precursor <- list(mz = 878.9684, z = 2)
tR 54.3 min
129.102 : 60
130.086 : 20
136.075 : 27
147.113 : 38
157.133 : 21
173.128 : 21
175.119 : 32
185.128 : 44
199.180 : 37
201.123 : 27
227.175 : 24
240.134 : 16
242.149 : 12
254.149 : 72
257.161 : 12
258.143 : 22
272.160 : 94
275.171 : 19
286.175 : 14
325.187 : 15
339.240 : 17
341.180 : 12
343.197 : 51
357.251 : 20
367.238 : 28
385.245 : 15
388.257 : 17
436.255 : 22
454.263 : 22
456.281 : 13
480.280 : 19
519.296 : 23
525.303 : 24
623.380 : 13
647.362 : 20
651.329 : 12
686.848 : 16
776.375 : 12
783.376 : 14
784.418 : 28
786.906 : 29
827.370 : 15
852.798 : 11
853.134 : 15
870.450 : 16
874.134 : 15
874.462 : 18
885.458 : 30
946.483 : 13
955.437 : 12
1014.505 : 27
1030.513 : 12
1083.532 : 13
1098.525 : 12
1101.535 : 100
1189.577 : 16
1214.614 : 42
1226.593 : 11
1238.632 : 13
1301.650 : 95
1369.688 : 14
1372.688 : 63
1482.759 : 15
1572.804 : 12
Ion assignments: 147.113 [y1], 275.171 [y2], 388.257 [y3], 519.296 [y4], 784.418 [y6], 885.458 [y7], 1014.505 [y8], 1101.535 [y9], 1214.614 [y10], 1301.650 [y11], 651.329 [y11^2], 1372.688 [y12], 686.848 [y12^2], 1572.804 [y14], 786.906 [y14^2], 185.128 [b2], 272.160 [b3], 385.245 [b4], 456.281 [b5], 1238.632 [b12], 1369.688 [b13], 1482.759 [b14], 129.102 [y1-18], 130.086 [y1-17], 257.161 [y2-18], 258.143 [y2-17], 1083.532 [y9-18], 254.149 [b3-18], 525.303 [b6-18], 157.133 [a2], 357.251 [a4], 870.450 [precursor-17^2], 173.128 [internal SL-28], 201.123 [internal SL], 242.149 [internal LQ], 343.197 [internal ASLA]
Possible sequences: {"IASLASLSETHQMLQK": "99%"}
Modified residues: none | Molecular formula: C75H129N21O25S | Mass error: +1.9 ppm | Bond coverage: 13 of 15 | From protein: Short-chain specific acyl-CoA dehydrogenase, mitochondrial (A0A7M6UVL9) | Protein positions: 17-32 | Measured neutral mass: 1755.922 Da | Order taken from the database: I1-A2, H11-Q12

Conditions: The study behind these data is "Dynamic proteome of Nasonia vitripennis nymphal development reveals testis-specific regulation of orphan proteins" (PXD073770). The material is from Nasonia vitripennis. Protein cleavage by trypsin. Mass spectrometer: Q Exactive HF.